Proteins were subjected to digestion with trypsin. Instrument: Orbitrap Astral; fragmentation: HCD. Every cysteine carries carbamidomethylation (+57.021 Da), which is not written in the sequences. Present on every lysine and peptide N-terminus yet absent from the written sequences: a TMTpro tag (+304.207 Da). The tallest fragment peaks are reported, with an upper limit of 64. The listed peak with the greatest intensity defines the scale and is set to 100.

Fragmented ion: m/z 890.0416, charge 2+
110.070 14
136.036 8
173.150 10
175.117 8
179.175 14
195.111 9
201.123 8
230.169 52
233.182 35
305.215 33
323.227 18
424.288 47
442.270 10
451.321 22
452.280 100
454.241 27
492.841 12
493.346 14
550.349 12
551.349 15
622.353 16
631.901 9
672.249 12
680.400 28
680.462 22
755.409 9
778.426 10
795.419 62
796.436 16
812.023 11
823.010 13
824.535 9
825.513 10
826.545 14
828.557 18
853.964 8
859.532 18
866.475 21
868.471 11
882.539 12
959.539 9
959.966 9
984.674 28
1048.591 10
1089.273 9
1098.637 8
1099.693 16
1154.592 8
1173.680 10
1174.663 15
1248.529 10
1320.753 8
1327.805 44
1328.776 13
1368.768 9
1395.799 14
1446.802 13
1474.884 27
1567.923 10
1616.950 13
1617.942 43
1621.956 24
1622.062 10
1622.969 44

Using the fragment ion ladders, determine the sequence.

Precursor m/z 890.0416, charge 2+, neutral mass 1778.069 Da.

The y ladder begins at 19.018 (water plus a proton) and is read from the C-terminus:
y1 451.321: +432.303 = K(+304.21)
y3 984.674: +533.353 = a gap that could be K(+304.21) + T
y4 1099.693: +115.019 = D
y6 1327.805: +228.112 = a gap that could be D + L/I, or E + V, or M + P
MH+ exceeds the last y ion by 451.27, corresponding to F with the terminal +304.21

b series, read from the N-terminus, beginning at a proton (1.007):
b1 452.280: +451.273 = F with the terminal +304.21
b2 551.349: +99.069 = V
b3 680.400: +129.051 = E
b4 795.419: +115.019 = D
b6 1328.776: +533.357 = a gap that could be K(+304.21) + T
(MH+ - H2O) less the final b ion: 432.29 = K(+304.21)

Combined: FVED[533.357 Da]K. These steps give only the mass of each gap.

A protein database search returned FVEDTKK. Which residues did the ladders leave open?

TK[+304.2071] accounts for the 533.357 gap (calc. 533.350).
Whole peptide: calculated 1778.076 Da, measured 1778.069.

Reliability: 0.95
Labelled peaks:
tag ion	305.215
a1	424.288
y1	451.321
b1	452.280
y4^2+	550.349
b2	551.349
b3	680.400
internal EDTK	778.426
b4	795.419
y3	984.674
y4	1099.693
y6	1327.805
b6	1328.776